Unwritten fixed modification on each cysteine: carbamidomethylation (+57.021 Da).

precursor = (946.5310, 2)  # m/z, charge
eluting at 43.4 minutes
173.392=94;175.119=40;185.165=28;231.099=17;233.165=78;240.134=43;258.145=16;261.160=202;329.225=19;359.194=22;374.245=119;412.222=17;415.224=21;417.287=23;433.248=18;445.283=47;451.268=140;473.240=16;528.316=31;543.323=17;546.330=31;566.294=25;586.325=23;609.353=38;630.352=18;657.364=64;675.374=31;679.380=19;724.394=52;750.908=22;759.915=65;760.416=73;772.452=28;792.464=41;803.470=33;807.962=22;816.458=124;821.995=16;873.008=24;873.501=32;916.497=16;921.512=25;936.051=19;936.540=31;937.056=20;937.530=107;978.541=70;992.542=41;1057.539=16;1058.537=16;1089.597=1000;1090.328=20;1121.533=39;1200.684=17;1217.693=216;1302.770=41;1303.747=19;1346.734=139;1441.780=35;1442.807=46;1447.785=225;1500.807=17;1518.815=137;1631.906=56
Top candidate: FLLATEKPAELLDYLR
Est. probability: 0.99
Mods: none; Formula: C89H142N20O25; Calculated monoisotopic mass: 1891.0455 Da; Precursor error: +1.0 ppm; Intensity explained: 81%; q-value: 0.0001; Neutral mass: 1891.047 Da; Stretches of unproven order: F1-L2, Y14-L15
Matched peaks: 175.119 (y1), 231.099 (internal TE), 233.165 (a2), 240.134 (internal EK-H2O), 258.145 (internal EK), 261.160 (b2), 359.194 (internal TEK), 374.245 (b3), 417.287 (a4), 445.283 (b4), 451.268 (y3), 528.316 (b5-H2O), 546.330 (b5), 566.294 (y4), 609.353 (y10++), 657.364 (b6-H2O), 675.374 (b6), 679.380 (y5), 724.394 (y12++), 750.908 (y13-H2O++), 759.915 (y13++), 760.416 (y13++ 13C), 792.464 (y6), 803.470 (b7), 816.458 (y14++), 921.512 (y7), 937.530 (prec-H2O++), 992.542 (y8), 1089.597 (y9), 1217.693 (y10), 1346.734 (y11), 1447.785 (y12), 1500.807 (y13-H2O), 1518.815 (y13), 1631.906 (y14)

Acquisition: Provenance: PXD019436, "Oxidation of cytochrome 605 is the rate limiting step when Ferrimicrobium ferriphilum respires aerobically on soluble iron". Biological source: Ferrimicrobium acidiphilum DSM 19497. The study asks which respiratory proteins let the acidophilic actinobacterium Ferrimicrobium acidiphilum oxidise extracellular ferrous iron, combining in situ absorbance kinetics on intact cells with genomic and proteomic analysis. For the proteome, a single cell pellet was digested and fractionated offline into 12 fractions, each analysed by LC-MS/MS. Cleaved with trypsin. The peptide ions were fragmented by HCD; the mass spectrometer was Orbitrap Fusion.